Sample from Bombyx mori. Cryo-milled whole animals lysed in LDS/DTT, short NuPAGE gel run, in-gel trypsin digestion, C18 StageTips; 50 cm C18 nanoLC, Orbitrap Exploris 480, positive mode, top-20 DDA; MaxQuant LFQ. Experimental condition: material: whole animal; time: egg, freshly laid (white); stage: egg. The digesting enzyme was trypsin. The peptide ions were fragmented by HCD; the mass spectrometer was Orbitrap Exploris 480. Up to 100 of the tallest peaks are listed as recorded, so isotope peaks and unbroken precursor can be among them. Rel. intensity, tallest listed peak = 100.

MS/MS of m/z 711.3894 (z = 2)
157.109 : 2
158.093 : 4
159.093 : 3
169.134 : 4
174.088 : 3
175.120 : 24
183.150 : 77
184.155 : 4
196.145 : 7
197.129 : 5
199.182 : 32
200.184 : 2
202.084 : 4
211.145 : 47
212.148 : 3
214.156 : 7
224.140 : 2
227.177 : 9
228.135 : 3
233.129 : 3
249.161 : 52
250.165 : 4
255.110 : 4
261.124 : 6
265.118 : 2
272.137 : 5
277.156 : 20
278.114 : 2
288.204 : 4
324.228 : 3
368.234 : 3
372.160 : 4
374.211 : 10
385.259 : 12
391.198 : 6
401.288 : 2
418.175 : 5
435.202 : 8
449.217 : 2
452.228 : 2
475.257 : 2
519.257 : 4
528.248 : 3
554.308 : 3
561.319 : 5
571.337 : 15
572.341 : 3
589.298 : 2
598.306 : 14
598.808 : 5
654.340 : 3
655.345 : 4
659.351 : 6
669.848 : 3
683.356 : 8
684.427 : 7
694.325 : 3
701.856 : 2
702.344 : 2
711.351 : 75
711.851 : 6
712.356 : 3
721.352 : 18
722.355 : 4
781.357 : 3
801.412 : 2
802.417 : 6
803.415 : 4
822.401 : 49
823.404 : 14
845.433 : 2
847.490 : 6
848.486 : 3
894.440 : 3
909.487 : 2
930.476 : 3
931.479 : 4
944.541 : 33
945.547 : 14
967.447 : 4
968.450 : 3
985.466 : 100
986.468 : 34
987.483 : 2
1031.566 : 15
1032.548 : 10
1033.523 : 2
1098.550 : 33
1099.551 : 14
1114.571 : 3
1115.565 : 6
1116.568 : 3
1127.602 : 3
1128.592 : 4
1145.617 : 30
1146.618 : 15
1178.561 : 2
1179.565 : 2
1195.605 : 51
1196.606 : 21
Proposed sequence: LLPLYTC(cam)C(cam)LLR [0.99]
Matched intensity: 42%
Bonds covered: 9 of 10
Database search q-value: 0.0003
Order not shown by the fragments: none
Annotation:
985.466,y7
1195.605,y9
822.401,y6
986.468,y7+i
1098.550,y8
199.182,a2
175.120,y1
1196.606,y9+i
721.352,y5
598.306,y9^2
823.404,y6+i
1099.551,y8+i
374.211,internal-PLY
227.177,b2
561.319,y4
598.808,y9^2+i
158.093,y1-NH3
967.447,y7-H2O
288.204,y2
722.355,y5+i
324.228,b3
968.450,y7-H2O+i
401.288,y3
200.184,a2+i
589.298,y9-H2O^2
157.109,y1-H2O
475.257,internal-PLYT